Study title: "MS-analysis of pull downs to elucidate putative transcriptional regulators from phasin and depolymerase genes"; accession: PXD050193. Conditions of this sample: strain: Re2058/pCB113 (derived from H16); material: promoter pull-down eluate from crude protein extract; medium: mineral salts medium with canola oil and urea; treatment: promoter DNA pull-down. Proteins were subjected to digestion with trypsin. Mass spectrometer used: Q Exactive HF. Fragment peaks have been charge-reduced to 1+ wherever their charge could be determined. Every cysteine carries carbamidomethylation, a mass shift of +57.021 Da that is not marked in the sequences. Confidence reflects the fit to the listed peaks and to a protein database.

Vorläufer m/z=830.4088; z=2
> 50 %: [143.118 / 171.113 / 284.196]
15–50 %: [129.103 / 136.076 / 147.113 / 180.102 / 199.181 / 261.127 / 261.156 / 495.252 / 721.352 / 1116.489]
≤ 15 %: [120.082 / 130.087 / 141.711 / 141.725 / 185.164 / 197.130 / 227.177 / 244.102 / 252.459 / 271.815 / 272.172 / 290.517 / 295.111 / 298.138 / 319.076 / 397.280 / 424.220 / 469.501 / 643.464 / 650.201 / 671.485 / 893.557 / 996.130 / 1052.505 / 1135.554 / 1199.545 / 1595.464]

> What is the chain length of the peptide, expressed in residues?
14 residues long.

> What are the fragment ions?
171.113 is b(2); 284.196 is b(3); 143.118 is a(2); 129.103 is y(1)-18; 261.156 is y(2); 721.352 is y(6); 136.076 is Imm-Y; 199.181 is II-28 internal; 147.113 is y(1); 261.127 is IM[Oxidation] internal; 495.252 is y(4); 397.280 is b(4); 298.138 is PEA internal; 1052.505 is y(9)-64; 424.220 is y(3); 1199.545 is y(10)-64; 120.082 is Imm-F; 295.111 is M[Oxidation]F internal; 130.087 is y(1)-17; 227.177 is II internal

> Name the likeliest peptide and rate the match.
- AVIIM[Oxidation]FM[Oxidation]TPEAYNK (confidence 0.99)